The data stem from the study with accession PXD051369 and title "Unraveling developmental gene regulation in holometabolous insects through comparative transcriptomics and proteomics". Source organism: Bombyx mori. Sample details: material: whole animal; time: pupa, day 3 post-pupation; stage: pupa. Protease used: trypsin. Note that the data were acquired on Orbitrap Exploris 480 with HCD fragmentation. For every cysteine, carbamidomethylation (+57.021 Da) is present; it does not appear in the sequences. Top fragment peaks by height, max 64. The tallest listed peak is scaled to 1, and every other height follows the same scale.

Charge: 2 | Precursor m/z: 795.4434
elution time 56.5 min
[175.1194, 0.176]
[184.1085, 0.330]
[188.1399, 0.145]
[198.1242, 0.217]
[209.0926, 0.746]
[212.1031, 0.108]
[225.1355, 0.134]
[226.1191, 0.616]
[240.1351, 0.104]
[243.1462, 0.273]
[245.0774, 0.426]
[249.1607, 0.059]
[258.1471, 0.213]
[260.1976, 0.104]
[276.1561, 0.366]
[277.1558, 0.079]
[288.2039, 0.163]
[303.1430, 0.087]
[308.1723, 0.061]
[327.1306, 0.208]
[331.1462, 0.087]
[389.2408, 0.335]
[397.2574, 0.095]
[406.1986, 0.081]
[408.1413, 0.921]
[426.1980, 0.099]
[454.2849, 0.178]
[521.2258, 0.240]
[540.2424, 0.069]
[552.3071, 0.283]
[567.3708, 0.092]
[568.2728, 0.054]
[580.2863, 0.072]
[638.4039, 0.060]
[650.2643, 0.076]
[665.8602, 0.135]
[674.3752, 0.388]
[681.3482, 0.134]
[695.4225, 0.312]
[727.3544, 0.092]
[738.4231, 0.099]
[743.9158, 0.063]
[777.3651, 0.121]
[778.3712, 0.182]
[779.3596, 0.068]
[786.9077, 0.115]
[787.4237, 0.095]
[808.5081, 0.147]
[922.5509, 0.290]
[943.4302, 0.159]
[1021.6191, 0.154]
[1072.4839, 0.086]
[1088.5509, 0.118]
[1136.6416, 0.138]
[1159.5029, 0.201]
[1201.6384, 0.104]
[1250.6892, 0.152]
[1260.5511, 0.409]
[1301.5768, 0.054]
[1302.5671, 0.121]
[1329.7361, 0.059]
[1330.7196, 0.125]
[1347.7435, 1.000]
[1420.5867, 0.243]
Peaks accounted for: 225.14 b2-H2O; 226.12 b2-NH3; 243.15 b2; 260.20 y2; 308.17 internal IGH; 327.13 internal PND; 397.26 y3; 426.20 internal PNDV; 540.24 internal PNDVN; 638.40 y6; 665.86 y13-NH3^2; 674.38 y13^2; 695.42 y7; 738.42 y14^2; 808.51 y8; 922.55 y9; 1021.62 y10; 1136.64 y11; 1250.69 y12; 1329.74 y13-H2O; 1330.72 y13-NH3; 1347.74 y13
Candidate peptides:
#1 NKPNDVNLGAIGHLK (0.99)
Modified residues: none; Intensity explained: 37%; Observed mass: 1588.872 Da